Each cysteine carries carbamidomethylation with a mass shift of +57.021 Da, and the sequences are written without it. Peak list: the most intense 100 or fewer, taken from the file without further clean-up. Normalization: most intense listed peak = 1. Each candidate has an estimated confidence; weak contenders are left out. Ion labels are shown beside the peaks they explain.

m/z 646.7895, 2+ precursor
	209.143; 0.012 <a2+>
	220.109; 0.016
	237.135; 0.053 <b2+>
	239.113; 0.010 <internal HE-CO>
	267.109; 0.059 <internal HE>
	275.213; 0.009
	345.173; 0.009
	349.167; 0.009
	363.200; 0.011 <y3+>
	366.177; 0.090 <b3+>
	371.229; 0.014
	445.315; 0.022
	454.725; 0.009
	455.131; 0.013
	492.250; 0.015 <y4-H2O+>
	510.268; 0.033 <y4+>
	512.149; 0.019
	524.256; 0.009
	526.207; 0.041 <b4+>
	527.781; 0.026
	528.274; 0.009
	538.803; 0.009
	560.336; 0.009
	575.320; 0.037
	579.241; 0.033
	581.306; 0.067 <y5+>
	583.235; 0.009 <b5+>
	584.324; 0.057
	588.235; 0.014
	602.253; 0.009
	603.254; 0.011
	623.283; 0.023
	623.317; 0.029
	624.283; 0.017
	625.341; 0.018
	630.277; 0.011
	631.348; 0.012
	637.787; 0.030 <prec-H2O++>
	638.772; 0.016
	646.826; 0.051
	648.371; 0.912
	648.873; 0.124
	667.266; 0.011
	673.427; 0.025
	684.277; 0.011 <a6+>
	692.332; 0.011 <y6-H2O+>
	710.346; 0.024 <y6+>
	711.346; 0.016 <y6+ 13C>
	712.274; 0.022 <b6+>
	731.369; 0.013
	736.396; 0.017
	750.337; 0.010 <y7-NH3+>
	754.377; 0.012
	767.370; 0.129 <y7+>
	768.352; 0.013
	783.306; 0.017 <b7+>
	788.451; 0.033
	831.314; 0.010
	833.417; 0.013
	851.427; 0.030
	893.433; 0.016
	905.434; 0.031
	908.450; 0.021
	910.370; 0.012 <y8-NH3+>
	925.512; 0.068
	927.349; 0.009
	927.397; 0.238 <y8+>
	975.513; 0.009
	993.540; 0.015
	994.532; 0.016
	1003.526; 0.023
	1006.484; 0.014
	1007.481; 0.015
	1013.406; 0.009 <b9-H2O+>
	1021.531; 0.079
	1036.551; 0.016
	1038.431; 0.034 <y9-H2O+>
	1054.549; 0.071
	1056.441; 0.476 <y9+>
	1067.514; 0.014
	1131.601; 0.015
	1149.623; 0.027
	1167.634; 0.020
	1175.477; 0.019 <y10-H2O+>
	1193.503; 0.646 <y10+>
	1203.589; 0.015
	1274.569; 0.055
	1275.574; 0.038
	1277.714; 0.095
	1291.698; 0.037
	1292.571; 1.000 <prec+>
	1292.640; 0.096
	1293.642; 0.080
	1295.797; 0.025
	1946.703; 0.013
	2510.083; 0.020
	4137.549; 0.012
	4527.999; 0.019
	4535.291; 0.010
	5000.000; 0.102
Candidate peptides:
1) VHECGEAFTSR - 99%
Modifications: only the fixed ones
Chemical formula: C53H81N17O19S
Theoretical neutral mass: 1291.5615 Da
Mass error: +2.3 ppm
Intensity explained: 52%
Cleavages seen: 8 of 10
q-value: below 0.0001
Order not shown by the fragments: T9-R11

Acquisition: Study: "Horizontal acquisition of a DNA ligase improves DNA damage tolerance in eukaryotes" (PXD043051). The sample derives from Adineta vaga. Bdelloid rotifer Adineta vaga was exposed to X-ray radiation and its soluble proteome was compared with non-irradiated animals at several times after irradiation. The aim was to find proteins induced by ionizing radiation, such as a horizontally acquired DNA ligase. Sample conditions: material: whole animal soluble protein extract. Proteolysis: trypsin. Analysis was carried out on timsTOF Pro.